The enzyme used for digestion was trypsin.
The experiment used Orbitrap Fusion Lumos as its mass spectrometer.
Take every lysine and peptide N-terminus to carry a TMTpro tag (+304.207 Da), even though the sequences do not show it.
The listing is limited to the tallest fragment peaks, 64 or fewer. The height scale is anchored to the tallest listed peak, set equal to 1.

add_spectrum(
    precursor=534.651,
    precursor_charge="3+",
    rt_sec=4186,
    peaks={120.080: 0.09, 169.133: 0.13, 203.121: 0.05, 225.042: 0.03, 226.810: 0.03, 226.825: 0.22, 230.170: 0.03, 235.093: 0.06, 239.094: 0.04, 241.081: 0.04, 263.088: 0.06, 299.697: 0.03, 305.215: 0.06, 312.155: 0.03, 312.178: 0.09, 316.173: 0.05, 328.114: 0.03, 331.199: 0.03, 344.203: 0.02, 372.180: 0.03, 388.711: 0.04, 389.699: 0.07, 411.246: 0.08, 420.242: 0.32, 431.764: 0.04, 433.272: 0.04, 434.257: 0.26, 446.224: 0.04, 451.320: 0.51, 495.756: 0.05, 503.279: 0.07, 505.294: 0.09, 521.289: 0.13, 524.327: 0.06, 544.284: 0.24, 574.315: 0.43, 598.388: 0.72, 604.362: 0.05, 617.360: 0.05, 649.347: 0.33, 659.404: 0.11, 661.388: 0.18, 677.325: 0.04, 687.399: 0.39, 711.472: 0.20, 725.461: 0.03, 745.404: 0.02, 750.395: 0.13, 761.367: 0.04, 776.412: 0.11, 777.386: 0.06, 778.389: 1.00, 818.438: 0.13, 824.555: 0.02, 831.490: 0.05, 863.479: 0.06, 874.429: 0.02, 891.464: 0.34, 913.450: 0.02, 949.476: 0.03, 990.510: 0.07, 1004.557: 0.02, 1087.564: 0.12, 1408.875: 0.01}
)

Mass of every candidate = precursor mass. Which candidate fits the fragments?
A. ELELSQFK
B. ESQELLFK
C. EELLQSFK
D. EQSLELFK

B fits best. Matched ions (b and y): 5 for A, 10 for B, 5 for C and 8 for D.

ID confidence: 99%
Assignments:
120.080 immonium F
299.697 y2++
305.215 tag ion
434.257 b1+
451.320 y1+
503.279 b2-H2O+
521.289 b2+
598.388 y2+
649.347 b3+
711.472 y3+
750.395 a4+
761.367 b4-NH3+
778.389 b4+
824.555 y4+
1004.557 b6+
Probable second peptide in the scan: DPGLMMVPVDDHLVHR (4+), giving y2+ 312.178, y3+ 411.246, y4+ 524.327, b3+ 574.315, y5+ 661.388, b4+ 687.399, y6+ 776.412, b5+ 818.438, b6+ 949.476, y8+ 990.510, y9+ 1087.564